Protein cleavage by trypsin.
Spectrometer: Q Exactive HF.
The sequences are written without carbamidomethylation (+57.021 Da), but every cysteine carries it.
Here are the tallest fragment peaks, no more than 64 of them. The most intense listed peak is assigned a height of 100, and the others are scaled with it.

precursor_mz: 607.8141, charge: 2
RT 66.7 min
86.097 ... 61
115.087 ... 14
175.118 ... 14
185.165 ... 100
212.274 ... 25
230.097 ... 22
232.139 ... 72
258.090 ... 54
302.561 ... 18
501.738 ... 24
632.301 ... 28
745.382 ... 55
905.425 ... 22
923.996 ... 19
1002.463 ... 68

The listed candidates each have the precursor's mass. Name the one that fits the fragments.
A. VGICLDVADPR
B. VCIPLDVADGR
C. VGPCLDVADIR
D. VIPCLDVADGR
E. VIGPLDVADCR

VIPCLDVADGR, option D. b and y ions that find a matching peak: 1 for A, 4 for B, 1 for C, 7 for D and 3 for E.

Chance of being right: 99%
Matched peaks: a2 at 185.165, y2 at 232.139, y9 at 1002.463, imm(L/I) at 86.097, y7 at 745.382, int. PC at 258.090, y6 at 632.301, y9^2+ at 501.738, y8 at 905.425, int. PC-CO at 230.097, y1 at 175.118